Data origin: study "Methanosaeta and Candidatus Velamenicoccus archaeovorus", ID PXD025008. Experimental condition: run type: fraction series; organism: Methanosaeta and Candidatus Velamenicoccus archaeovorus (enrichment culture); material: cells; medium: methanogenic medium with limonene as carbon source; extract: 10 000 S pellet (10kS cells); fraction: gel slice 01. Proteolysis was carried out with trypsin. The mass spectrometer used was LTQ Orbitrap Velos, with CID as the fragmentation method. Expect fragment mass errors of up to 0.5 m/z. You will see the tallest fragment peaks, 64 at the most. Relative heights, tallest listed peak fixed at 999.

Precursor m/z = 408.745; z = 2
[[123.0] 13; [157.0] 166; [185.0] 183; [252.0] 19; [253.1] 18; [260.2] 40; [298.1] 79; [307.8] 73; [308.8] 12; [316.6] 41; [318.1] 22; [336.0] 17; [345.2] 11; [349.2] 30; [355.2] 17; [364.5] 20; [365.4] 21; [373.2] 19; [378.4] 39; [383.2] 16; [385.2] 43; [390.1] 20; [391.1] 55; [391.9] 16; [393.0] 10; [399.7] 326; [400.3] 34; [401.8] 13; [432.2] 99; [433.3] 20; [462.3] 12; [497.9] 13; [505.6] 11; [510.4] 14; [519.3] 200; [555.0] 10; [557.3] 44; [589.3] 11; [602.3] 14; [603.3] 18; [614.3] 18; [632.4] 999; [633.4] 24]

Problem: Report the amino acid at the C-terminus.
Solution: Lysine (K)

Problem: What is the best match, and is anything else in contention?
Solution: AILSGDIK
Estimated probability: 99%

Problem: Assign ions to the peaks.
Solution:
157.0	a2
185.0	b2
260.2	y2
298.1	b3
316.6	y6++
385.2	b4
399.7	precursor-H2O++
432.2	y4
433.3	y4 iso1
519.3	y5
557.3	b6
632.4	y6
633.4	y6 iso1